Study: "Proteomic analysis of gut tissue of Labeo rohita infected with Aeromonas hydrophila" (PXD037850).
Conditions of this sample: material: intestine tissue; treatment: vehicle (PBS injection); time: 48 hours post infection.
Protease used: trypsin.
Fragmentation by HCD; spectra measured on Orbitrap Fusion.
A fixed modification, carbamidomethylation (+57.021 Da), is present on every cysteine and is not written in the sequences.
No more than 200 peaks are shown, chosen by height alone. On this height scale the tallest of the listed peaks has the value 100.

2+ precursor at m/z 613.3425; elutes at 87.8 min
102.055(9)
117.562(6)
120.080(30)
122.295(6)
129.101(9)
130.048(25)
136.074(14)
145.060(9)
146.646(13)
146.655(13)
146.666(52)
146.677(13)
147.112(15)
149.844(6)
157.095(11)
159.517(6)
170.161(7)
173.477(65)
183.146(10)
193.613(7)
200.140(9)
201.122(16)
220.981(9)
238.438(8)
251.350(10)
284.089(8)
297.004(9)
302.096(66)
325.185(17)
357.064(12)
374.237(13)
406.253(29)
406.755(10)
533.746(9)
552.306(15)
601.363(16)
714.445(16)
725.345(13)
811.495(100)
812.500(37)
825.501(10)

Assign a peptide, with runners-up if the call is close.
#1 (ac)-SGDLPLNINIK, near certain

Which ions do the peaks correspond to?
a1+ at 102.055 | y1-H2O+ at 129.101 | b1+ at 130.048 | y1+ at 147.112 | b3-H2O+ at 284.089 | b3+ at 302.096 | int. PLN at 325.185 | y3+ at 374.237 | y7++ at 406.253 | y7++ isotope at 406.755 | int. PLNIN at 552.306 | y5+ at 601.363 | y6+ at 714.445 | y7+ at 811.495 | y7+ isotope at 812.500

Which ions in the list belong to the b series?
b1 and b3.

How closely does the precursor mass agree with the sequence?
The m/z should be 613.3430 in theory, so the error is -0.8 ppm.

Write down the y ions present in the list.
y1, y3, y5, y6 and y7.

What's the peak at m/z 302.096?
The peak at m/z 302.096 is assigned to b3+, which represents the first 3 residues (SGD), charge 1+.